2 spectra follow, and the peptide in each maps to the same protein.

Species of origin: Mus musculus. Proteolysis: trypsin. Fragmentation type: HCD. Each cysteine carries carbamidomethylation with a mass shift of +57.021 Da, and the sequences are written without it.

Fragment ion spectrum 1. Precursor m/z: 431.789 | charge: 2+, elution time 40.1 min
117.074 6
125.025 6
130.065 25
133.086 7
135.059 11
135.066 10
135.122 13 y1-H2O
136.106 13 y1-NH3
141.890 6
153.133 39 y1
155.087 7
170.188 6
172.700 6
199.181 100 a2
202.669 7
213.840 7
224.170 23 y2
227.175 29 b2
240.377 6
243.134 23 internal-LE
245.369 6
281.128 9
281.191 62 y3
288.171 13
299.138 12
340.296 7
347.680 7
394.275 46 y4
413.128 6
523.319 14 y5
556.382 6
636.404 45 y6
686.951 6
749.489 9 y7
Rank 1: ILLEIGAK[Label:13C(6)]
Probability: 0.99

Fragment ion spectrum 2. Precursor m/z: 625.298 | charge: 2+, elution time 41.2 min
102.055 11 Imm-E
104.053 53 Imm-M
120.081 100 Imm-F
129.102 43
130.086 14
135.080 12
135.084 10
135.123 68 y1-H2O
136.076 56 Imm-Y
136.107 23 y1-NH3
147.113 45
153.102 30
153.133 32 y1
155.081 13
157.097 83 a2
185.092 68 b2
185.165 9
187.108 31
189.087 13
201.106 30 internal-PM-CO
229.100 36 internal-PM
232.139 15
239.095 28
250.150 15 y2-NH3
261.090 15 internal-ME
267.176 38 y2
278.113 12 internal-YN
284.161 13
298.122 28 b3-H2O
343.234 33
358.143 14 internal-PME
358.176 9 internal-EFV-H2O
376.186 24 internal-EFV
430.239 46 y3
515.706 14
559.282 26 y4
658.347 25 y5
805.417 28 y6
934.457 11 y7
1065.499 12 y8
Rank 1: SPMEFVEYNK[Label:13C(6)]
Probability: 0.99

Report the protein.
1-phosphatidylinositol 4,5-bisphosphate phosphodiesterase beta-3 (Plcb3, P51432).

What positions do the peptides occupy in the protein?
ILLEIGAK (229-236), SPMEFVEYNK (633-642).

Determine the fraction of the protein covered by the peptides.
A total of 18 of 1234 residues (1%).